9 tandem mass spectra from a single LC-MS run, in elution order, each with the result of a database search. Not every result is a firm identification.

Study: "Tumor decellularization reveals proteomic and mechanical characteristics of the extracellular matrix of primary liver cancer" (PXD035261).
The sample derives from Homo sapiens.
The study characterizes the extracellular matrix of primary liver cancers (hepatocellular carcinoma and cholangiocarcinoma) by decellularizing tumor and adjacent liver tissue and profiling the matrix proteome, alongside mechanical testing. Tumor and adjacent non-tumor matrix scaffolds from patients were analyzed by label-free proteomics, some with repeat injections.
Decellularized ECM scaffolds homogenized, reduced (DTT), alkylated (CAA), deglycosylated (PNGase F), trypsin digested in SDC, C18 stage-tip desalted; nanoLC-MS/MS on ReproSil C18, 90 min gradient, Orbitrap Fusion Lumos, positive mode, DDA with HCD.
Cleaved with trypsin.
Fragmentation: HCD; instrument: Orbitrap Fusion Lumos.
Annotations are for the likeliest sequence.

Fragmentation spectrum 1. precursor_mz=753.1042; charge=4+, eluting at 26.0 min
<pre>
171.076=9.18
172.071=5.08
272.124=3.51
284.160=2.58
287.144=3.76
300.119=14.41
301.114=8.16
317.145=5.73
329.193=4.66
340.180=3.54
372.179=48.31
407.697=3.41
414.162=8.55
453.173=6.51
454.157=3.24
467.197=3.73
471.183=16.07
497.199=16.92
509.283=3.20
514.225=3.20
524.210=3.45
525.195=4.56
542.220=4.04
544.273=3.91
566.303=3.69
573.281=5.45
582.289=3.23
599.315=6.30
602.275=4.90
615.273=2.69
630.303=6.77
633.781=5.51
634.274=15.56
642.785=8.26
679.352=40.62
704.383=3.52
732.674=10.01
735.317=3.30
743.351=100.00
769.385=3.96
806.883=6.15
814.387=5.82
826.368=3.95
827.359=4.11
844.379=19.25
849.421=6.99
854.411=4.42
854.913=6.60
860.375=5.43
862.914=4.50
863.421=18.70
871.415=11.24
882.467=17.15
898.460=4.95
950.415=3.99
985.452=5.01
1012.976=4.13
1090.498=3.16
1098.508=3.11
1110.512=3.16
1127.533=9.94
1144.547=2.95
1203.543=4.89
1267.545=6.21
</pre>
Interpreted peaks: 171.076 [int. P[+15.9949]G]; 172.071 [b2]; 284.160 [int. P[+15.9949]GL]; 287.144 [y5 2+]; 300.119 [int. P[+15.9949]GE]; 301.114 [b3]; 329.193 [y3]; 340.180 [y7-CH4SO 2+]; 372.179 [y7 2+]; 407.697 [y8 2+]; 414.162 [int. P[+15.9949]GEN]; 471.183 [int. P[+15.9949]GENG]; 509.283 [y5-CH4SO]; 542.220 [int. P[+15.9949]GENGA]; 566.303 [y6-CH4SO]; 573.281 [y5]; 615.273 [b6]; 630.303 [y6]; 633.781 [y13-H2O 2+]; 634.274 [y13-NH3 2+]; 642.785 [y13 2+]; 679.352 [y7-CH4SO]; 732.674 [b23 3+]; 743.351 [y7]; 806.883 [b17 2+]; 814.387 [y8]; 826.368 [b9-H2O]; 827.359 [b9-NH3]; 844.379 [b9]; 854.411 [b18-H2O 2+]; 854.913 [b18-NH3 2+]; 863.421 [b18 2+]; 871.415 [y9]; 985.452 [y10]; 1012.976 [b21 2+]; 1098.508 [b23 2+]; 1110.512 [b12-NH3]; 1127.533 [b12]; 1267.545 [y13-NH3]
Peptide matches:
1. NGEKGETGAP[+15.9949]GLKGENGLP[+15.9949]GENGAP[+15.9949]GPM[+15.9949]GPR: 25%
2. NGEKGETGAP[+15.9949]GLKGENGLP[+15.9949]GENGAP[+15.9949]GP[+15.9949]MGPR: 15%
3. other: 60%
Localization is not certain.

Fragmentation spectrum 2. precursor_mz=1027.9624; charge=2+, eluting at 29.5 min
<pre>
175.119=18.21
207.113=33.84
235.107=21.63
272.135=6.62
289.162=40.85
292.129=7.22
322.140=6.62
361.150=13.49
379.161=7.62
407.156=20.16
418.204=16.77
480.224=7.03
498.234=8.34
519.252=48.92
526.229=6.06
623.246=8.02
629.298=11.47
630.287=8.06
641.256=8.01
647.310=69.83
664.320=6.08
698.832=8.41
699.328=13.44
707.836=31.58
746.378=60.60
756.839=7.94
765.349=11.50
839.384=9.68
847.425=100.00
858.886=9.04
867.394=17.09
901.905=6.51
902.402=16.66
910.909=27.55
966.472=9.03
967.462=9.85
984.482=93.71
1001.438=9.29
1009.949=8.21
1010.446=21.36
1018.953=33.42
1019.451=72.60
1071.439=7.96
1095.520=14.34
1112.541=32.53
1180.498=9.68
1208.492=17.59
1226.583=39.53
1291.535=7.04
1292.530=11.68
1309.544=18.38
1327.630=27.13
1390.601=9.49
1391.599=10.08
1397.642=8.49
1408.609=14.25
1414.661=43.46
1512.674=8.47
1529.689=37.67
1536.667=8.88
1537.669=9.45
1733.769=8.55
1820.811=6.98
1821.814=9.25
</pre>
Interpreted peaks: 175.119 [y1]; 207.113 [a2]; 235.107 [b2]; 272.135 [y2-NH3]; 289.162 [y2]; 292.129 [int. FSG]; 322.140 [b3]; 361.150 [b4-H2O]; 379.161 [b4]; 407.156 [int. SGFD]; 418.204 [y3]; 498.234 [a5]; 519.252 [y4]; 526.229 [b5]; 623.246 [b6-H2O]; 629.298 [y5-H2O]; 630.287 [y5-NH3]; 641.256 [b6]; 647.310 [y5]; 664.320 [y11 2+]; 698.832 [y12-H2O 2+]; 699.328 [y12-NH3 2+]; 707.836 [y12 2+]; 746.378 [y6]; 756.839 [y13-NH3 2+]; 765.349 [y13 2+]; 847.425 [y7]; 858.886 [y15-NH3 2+]; 867.394 [y15 2+]; 901.905 [y16-H2O 2+]; 902.402 [y16-NH3 2+]; 910.909 [y16 2+]; 966.472 [y8-H2O]; 967.462 [y8-NH3]; 984.482 [y8]; 1018.953 [parent-H2O 2+]; 1019.451 [parent-NH3 2+]; 1071.439 [b10]; 1095.520 [y9-NH3]; 1112.541 [y9]; 1180.498 [a11]; 1208.492 [b11]; 1226.583 [y10]; 1291.535 [b12-H2O]; 1309.544 [b12]; 1327.630 [y11]; 1390.601 [b13-H2O]; 1391.599 [b13-H2O M+1]; 1397.642 [y12-NH3]; 1408.609 [b13]; 1414.661 [y12]; 1512.674 [y13-NH3]; 1529.689 [y13]; 1536.667 [b14]; 1537.669 [b14 M+1]; 1733.769 [y15]; 1820.811 [y16]; 1821.814 [y16 M+1]
Peptide matches:
1. SFSGFDSTNQHTVQTENR: 99%

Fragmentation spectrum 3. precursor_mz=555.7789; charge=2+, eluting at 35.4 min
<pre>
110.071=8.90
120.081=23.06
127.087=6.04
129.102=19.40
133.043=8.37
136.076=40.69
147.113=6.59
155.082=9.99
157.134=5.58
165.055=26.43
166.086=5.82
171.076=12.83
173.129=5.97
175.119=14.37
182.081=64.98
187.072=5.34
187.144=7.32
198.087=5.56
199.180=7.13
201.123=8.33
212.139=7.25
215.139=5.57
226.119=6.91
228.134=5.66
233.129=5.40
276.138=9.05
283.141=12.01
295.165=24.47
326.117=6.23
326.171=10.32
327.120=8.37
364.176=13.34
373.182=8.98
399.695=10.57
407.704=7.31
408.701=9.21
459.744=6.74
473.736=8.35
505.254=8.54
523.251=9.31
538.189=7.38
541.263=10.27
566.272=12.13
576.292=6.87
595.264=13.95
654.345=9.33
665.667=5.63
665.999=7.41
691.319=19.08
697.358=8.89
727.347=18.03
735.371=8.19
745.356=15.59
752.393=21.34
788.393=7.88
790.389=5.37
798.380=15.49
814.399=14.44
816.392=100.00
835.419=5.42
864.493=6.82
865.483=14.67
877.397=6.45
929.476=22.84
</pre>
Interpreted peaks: 136.076 [imm. Y]; 182.081 [y1]; 212.139 [b2-CH4SO]; 276.138 [b2]; 295.165 [y2]; 326.171 [int. PLD]; 364.176 [b7-H2O 2+]; 373.182 [b7 2+]; 399.695 [b8-H2O 2+]; 408.701 [b8 2+]; 541.263 [int. PLDGSA]; 727.347 [b7-H2O]; 745.356 [b7]; 752.393 [b8-CH4SO]; 788.393 [a8]; 798.380 [b8-H2O]; 816.392 [b8]; 835.419 [y8]; 865.483 [b9-CH4SO]; 929.476 [b9]
Peptide matches:
1. M[+15.9949]KPLDGSALY: 55%
2. other: 45%

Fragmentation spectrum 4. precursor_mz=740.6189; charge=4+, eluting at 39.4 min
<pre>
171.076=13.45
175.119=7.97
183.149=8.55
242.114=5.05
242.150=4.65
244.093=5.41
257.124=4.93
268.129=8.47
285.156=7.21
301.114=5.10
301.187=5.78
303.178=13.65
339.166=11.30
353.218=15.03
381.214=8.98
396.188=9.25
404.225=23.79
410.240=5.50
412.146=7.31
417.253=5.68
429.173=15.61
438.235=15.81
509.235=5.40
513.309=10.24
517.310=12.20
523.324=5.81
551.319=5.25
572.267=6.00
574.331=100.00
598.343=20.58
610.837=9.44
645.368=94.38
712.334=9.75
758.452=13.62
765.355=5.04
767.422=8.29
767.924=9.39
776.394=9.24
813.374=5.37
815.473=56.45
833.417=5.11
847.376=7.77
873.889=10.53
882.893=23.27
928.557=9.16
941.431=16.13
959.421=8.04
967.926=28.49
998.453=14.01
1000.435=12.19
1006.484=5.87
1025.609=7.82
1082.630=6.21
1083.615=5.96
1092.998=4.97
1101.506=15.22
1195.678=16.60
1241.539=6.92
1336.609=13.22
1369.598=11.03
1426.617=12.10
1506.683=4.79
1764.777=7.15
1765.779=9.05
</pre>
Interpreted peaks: 171.076 [int. P[+15.9949]G]; 175.119 [y1]; 242.114 [int. QP[+15.9949]]; 242.150 [int. GIA]; 244.093 [b3]; 257.124 [int. AGQ]; 268.129 [int. GPP[+15.9949]]; 301.114 [b4]; 303.178 [y3]; 339.166 [int. PP[+15.9949]GA]; 381.214 [int. P[+15.9949]GPL]; 396.188 [int. QGPP[+15.9949]]; 404.225 [y4]; 412.146 [b5-NH3]; 429.173 [b5]; 438.235 [int. P[+15.9949]GPLG]; 509.235 [int. PP[+15.9949]GAP[+15.9949]G]; 513.309 [y11 2+]; 517.310 [y5]; 551.319 [int. P[+15.9949]GPLGI]; 572.267 [int. P[+15.9949]GEKGS]; 574.331 [y6]; 598.343 [y13 2+]; 645.368 [y7]; 758.452 [y8]; 767.422 [y17 2+]; 767.924 [y17 2+ M+1]; 815.473 [y9]; 847.376 [b19 2+]; 873.889 [b20-H2O 2+]; 882.893 [b20 2+]; 928.557 [y10]; 959.421 [b22-NH3 2+]; 967.926 [b22 2+]; 1000.435 [b11]; 1025.609 [y11]; 1082.630 [y12]; 1092.998 [b25-NH3 2+]; 1101.506 [b25 2+]; 1195.678 [y13]; 1241.539 [b14]; 1369.598 [b15]; 1426.617 [b16]; 1764.777 [b20]; 1765.779 [b20 M+1]
Peptide matches:
1. GDAGQP[+15.9949]GEKGSP[+15.9949]GAQGPP[+15.9949]GAP[+15.9949]GPLGIAGITGAR: 65%
2. other: 35%

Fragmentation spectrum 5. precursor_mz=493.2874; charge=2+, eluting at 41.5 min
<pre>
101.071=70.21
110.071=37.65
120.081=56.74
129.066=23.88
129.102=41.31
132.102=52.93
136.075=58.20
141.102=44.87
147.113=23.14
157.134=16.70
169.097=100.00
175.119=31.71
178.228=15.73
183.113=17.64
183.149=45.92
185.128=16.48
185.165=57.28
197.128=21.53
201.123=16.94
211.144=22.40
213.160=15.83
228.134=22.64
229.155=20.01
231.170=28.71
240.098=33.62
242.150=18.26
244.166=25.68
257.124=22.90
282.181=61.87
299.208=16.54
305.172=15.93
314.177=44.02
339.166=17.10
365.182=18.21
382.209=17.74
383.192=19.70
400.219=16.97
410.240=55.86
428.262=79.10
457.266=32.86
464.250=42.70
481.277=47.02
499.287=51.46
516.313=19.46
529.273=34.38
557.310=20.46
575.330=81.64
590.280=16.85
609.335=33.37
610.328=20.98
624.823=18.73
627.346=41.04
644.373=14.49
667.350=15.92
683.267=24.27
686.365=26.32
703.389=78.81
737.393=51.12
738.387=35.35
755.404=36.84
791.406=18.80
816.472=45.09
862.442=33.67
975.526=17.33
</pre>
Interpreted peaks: 101.071 [a1]; 132.102 [y1]; 213.160 [y2-H2O]; 231.170 [y2]; 242.150 [b2]; 382.209 [b4-H2O]; 383.192 [b4-NH3]; 400.219 [b4]; 481.277 [b5-H2O]; 499.287 [b5]; 609.335 [b6-H2O]; 627.346 [b6]; 737.393 [b7-H2O]; 755.404 [b7]
Peptide matches:
1. QLGTVQQVI: 99%

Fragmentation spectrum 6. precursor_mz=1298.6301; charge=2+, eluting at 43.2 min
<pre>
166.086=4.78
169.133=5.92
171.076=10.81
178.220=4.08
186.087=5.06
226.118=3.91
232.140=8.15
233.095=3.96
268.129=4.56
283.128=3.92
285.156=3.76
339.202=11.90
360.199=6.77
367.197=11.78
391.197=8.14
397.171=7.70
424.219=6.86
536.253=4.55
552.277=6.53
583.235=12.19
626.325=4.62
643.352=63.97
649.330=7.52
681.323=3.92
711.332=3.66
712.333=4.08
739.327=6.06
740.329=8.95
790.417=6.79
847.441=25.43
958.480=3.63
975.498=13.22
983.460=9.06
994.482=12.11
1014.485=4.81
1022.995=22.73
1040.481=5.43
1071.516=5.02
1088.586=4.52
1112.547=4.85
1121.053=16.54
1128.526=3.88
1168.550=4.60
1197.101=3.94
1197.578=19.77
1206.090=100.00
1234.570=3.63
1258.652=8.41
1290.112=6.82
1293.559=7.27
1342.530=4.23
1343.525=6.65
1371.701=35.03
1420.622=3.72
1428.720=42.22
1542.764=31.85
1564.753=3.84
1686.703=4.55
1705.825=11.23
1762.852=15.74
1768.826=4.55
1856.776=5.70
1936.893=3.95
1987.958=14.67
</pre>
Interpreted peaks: 171.076 [int. P[+15.9949]G]; 186.087 [b2]; 226.118 [int. PQ]; 232.140 [y2]; 268.129 [int. P[+15.9949]GP]; 360.199 [y3]; 367.197 [int. P[+15.9949]GPV]; 424.219 [int. P[+15.9949]GPVG]; 552.277 [b6]; 626.325 [y6-NH3]; 643.352 [y6]; 790.417 [y7]; 847.441 [y8]; 958.480 [y9-NH3]; 975.498 [y9]; 994.482 [y19 2+]; 1014.485 [y20-NH3 2+]; 1022.995 [y20 2+]; 1088.586 [y10]; 1112.547 [y22-NH3 2+]; 1121.053 [y22 2+]; 1197.578 [y24-NH3 2+]; 1206.090 [y24 2+]; 1258.652 [y12]; 1290.112 [parent-NH3 2+]; 1371.701 [y13]; 1428.720 [y14]; 1542.764 [y15]; 1705.825 [y16]; 1762.852 [y17]; 1936.893 [b20-NH3]; 1987.958 [y19]
Peptide matches:
1. GQP[+15.9949]GPVGPQGYNGP[+15.9949]P[+15.9949]GLQGFP[+15.9949]GLQGR: 75%
2. other: 25%

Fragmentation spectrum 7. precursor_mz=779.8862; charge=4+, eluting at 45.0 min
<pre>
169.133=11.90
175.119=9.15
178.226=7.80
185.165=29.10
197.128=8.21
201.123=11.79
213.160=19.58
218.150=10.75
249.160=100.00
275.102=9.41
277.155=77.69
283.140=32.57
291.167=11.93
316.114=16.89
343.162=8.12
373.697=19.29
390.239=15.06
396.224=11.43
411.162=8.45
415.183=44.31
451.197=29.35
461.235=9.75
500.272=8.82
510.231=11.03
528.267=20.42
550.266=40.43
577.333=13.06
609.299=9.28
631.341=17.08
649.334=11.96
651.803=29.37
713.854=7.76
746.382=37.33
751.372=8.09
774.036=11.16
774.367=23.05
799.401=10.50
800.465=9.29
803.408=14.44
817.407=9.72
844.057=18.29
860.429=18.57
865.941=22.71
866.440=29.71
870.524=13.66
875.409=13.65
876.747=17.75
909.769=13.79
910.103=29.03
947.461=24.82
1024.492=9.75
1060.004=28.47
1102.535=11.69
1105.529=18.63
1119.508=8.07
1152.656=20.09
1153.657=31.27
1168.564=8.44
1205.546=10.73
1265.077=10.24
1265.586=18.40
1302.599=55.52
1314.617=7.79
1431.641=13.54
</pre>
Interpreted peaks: 185.165 [int. IV-CO]; 201.123 [y2-NH3]; 213.160 [int. IV]; 218.150 [y2]; 249.160 [a2]; 277.155 [b2]; 316.114 [int. EDA]; 343.162 [int. VNE]; 390.239 [b3]; 411.162 [int. TDGH]; 415.183 [int. GLED]; 461.235 [y4]; 631.341 [y6]; 651.803 [y13 2+]; 875.409 [y8]; 876.747 [y25 3+]; 909.769 [y26 3+]; 910.103 [y26 3+ M+1]; 947.461 [y27 3+]; 1060.004 [y20 2+]; 1102.535 [y11]; 1205.546 [y12]; 1265.077 [y24 2+]; 1265.586 [y24 2+ M+1]; 1302.599 [y13]; 1314.617 [y25 2+]; 1431.641 [y14]
Peptide matches:
1. YLIVVTDGHPLEGYKEPCGGLEDAVNEAK: 99%

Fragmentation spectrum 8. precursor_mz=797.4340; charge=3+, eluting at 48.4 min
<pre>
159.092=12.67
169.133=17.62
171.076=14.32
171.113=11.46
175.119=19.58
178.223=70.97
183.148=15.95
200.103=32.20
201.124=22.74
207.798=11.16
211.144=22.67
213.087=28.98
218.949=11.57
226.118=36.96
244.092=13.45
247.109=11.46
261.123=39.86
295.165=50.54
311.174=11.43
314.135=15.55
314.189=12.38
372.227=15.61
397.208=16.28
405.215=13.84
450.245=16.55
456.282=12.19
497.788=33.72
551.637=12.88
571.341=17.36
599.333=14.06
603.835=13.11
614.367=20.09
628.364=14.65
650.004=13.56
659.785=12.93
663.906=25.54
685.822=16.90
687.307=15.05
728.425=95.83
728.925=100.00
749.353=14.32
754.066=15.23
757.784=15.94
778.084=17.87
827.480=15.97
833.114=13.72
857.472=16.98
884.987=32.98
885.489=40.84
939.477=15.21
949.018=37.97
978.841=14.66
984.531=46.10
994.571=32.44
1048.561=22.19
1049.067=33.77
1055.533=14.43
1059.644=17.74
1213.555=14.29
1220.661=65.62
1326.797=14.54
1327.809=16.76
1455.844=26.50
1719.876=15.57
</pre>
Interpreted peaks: 200.103 [b2]; 295.165 [y2]; 314.135 [int. PTD]; 397.208 [int. PAVE]; 405.215 [y3-H2O]; 450.245 [b4]; 614.367 [b12 2+]; 663.906 [b13 2+]; 728.425 [b14 2+]; 728.925 [b14 2+ M+1]; 827.480 [b16 2+]; 857.472 [y15 2+]; 884.987 [b17 2+]; 885.489 [b17 2+ M+1]; 949.018 [b18 2+]; 984.531 [b19 2+]; 1048.561 [b20 2+]; 1049.067 [b20 2+ M+1]; 1059.644 [b10]; 1326.797 [b13]; 1327.809 [b13 M+1]; 1455.844 [b14]
Peptide matches:
1. AQIHGGILRLPAVEPTDQAQYL: 99%

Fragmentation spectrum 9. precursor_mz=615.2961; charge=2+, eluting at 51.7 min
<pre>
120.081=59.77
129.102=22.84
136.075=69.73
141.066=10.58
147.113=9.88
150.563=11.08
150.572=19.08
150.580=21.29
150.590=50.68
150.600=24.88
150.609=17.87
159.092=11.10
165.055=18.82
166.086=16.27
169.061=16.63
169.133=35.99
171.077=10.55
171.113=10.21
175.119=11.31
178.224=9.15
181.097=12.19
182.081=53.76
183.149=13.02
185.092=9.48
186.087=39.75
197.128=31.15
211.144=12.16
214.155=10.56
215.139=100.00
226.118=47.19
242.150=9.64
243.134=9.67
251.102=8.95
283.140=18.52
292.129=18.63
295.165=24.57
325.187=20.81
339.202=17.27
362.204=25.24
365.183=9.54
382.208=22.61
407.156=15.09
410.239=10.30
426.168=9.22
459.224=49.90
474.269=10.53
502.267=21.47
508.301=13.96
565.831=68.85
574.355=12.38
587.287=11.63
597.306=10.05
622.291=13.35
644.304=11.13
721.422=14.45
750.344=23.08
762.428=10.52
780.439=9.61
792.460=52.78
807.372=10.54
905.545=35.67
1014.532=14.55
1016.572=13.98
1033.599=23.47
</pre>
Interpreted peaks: 120.081 [imm. F]; 136.075 [imm. Y]; 169.061 [b2-NH3]; 182.081 [y1]; 186.087 [b2]; 283.140 [b3]; 295.165 [y2]; 365.183 [b4-NH3]; 382.208 [b4]; 407.156 [int. DYQ]; 426.168 [int. FDY]; 459.224 [int. PVFD]; 622.291 [int. PVFDY]; 644.304 [b6]; 750.344 [int. PVFDYQ]; 807.372 [b7]
Peptide matches:
1. ANPVFDYQLY: 99%